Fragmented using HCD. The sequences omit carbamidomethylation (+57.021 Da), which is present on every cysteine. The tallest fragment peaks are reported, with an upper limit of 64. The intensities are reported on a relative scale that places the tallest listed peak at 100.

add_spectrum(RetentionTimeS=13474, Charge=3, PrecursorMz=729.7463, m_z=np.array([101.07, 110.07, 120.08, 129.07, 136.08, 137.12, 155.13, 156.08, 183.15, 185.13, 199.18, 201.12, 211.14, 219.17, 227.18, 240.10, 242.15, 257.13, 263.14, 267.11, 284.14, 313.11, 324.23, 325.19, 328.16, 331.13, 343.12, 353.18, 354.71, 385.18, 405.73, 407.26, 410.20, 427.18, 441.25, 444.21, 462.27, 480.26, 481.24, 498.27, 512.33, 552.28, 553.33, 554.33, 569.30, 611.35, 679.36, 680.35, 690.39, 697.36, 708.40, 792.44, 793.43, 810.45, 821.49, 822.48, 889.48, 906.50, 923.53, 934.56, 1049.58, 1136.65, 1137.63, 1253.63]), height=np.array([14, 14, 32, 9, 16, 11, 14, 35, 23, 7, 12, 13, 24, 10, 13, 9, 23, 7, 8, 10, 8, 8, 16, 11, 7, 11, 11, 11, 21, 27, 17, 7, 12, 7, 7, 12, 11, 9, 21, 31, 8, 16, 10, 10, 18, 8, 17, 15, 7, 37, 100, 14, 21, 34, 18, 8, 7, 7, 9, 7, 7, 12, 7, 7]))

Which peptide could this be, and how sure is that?
* QQLGAAQILQSDLLPILTQH (almost certain)

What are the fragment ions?
y(6)+ (708.40), b(7)+ (697.36), y(1)+ (156.08), b(8)+ (810.45), b(5)+ (498.27), y(3)+ (385.18), int LP (211.14), int LP-CO (183.15), int QL (242.15), b(8)-NH3+ (793.43), b(5)-NH3+ (481.24), y(6)++ (354.71), y(7)+ (821.49), b(6)+ (569.30), b(7)-H2O+ (679.36), int LLP (324.23), b(6)-NH3+ (552.28), b(7)-NH3+ (680.35), a(1)+ (101.07), immonium H (110.07), b(8)-H2O+ (792.44), int IL (227.18), int IL-CO (199.18), int LQSD (444.21), b(4)-NH3+ (410.20), b(3)-NH3+ (353.18), int QSD (331.13), int PILTQ (553.33), y(2)-NH3+ (267.11), int GA (129.07), b(5)-H2O+ (480.26), b(2)-NH3+ (240.10), b(9)+ (923.53), int QSD-H2O (313.11), y(2)+ (284.14), y(5)+ (611.35), b(2)+ (257.13), y(8)+ (934.56), b(9)-NH3+ (906.50), y(6)-H2O+ (690.39), int GAAQ (328.16)

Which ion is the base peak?
At m/z 708.40: y(6)+, corresponding to the last 6 residues (PILTQH), charge 1+.

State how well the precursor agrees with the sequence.
Taking 729.7426 as the calculated m/z, the error equals +5.1 ppm.

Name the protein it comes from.
Protein timeless homolog (TIMELESS, Q9UNS1), residues 53 to 72.

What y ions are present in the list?
y1, y2, y3, y5, y6, y7 and y8.